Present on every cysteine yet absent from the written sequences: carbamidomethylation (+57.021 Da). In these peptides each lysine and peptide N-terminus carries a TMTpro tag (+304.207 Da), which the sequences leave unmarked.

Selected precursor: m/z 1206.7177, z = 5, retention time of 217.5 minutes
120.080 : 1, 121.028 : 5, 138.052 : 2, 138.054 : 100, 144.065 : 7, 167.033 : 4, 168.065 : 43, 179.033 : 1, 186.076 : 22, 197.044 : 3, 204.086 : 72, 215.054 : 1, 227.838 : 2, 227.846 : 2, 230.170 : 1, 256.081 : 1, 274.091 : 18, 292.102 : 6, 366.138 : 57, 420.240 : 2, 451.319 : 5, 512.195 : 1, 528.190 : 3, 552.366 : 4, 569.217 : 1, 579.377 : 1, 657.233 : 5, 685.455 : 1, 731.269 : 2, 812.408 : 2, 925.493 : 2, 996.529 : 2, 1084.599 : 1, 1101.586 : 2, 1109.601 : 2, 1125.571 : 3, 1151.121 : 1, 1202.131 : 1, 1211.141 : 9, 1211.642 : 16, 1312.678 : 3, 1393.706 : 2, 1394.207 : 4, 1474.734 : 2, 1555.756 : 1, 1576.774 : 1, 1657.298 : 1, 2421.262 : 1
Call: DASSFLAEWQNITK plus an N-glycan near 3809 Da; its composition is open, taking the precursor as the M+2 isotope peak [fairly high, 90%]
Assigned peaks:
| m/z | ion |
|---|---|
| 451.319 | y(1) |
| 552.366 | y(2) |
| 420.240 | b(1) |
| 812.408 | b(5) |
| 925.493 | b(6) |
| 996.529 | b(7) |
| 1125.571 | b(8) |
| 138.054 | HexNAc fragment |
| 144.065 | HexNAc fragment |
| 168.065 | HexNAc-2H2O |
| 186.076 | HexNAc-H2O |
| 204.086 | HexNAc |
| 274.091 | NeuAc-H2O |
| 292.102 | NeuAc |
| 366.138 | HexHexNAc |
| 512.195 | HexHexNAcFuc |
| 528.190 | Hex2HexNAc |
| 657.233 | HexHexNAcNeuAc |
| 1109.601 | Y0^2+ |
| 1211.141 | Y1^2+ |
| 1312.678 | Y2^2+ |
| 1393.706 | Y3^2+ |
| 1474.734 | Y4^2+ |
| 1555.756 | Y5^2+ |
| 2421.262 | Y1 |
| 120.080 | immonium F |
| 1211.642 | Y1^2+ isotope |
| 1394.207 | Y3^2+ isotope |

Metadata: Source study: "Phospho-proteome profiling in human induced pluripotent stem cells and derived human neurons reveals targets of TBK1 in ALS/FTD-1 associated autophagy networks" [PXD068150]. Taxonomy: Homo sapiens. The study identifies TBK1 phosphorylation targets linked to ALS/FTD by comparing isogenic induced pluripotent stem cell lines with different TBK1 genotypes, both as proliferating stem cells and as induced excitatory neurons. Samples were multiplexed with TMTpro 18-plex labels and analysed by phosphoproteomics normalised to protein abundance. Recorded for this sample: method: TMTpro 18-plex, Orbitrap HCD MS2. Cleaved with trypsin. Fragmentation | HCD.